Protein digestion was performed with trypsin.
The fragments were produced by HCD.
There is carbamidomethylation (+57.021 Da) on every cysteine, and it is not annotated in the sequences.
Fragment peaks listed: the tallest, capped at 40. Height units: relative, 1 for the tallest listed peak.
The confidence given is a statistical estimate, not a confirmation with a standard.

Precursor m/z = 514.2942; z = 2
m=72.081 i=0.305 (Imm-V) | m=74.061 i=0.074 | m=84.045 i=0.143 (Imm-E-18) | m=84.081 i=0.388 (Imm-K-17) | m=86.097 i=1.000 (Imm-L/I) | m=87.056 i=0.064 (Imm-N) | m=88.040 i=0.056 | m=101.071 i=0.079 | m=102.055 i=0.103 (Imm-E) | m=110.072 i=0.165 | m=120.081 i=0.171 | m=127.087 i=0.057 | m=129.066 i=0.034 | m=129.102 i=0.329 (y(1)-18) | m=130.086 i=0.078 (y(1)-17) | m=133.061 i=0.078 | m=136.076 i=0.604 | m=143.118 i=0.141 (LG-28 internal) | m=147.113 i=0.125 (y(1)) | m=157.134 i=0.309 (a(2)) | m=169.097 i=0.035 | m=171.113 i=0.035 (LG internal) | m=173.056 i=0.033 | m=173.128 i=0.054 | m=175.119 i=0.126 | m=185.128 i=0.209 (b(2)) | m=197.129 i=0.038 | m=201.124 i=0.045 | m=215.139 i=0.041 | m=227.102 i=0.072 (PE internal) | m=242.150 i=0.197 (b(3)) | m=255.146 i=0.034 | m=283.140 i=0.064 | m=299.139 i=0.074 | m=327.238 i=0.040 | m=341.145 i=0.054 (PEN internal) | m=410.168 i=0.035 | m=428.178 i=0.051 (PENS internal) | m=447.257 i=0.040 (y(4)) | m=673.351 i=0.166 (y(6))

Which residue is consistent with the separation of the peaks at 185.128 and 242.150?
A difference of 57.022 is observed; it matches glycine (G), residue mass 57.021.

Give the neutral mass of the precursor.
Mass (neutral) 1026.574 Da, computed as (m/z − 1.00728) × 2.

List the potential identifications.
ALGIPENSVK [99%]

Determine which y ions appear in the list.
y1, y4 and y6.

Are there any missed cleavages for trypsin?
No missed sites.